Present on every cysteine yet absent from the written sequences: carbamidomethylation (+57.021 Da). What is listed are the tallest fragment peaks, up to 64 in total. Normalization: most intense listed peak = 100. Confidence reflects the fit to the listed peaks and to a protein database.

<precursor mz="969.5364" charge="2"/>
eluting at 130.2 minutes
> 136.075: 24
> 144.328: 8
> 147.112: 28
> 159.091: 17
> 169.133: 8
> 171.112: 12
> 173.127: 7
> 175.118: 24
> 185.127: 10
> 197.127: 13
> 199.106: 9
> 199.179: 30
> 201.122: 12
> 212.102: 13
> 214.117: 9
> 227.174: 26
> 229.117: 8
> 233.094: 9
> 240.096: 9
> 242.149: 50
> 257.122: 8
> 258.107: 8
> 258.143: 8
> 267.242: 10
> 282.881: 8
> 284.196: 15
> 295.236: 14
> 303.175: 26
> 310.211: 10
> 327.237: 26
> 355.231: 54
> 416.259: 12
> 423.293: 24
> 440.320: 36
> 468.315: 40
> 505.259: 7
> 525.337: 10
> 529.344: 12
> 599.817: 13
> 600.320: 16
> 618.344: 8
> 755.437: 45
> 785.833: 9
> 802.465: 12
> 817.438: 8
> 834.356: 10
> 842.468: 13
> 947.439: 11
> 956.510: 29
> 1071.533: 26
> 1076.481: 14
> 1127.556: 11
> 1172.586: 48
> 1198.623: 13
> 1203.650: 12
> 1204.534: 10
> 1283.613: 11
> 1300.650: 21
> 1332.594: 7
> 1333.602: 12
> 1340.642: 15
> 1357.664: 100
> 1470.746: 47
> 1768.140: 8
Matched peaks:
175.118: y1
303.175: y2
416.259: y3
529.344: y4
755.437: y6
842.468: y7
956.510: y8
1071.533: y9
1172.586: y10
1300.650: y11
1357.664: y12
1470.746: y13
227.174: b2
355.231: b4
468.315: b5
1283.613: y11-NH3
1340.642: y12-NH3
199.179: a2
327.237: a4
440.320: a5
171.112: internal GL
185.127: internal LA
242.149: internal IQ
284.196: internal GLL
Sequence: LLAGLLGQTDNSPEIIQR
P(correct): 0.50
Runners-up: LLAGLLGQTDNSPELIQR (confidence 0.50)
Leucine and isoleucine cannot be told apart here.
Measured neutral mass: 1937.058 Da

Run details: The specimen is from Sparus aurata. The sample: material: skin mucus; treatment: hypoxia. Protease: trypsin. Instrument = Q Exactive.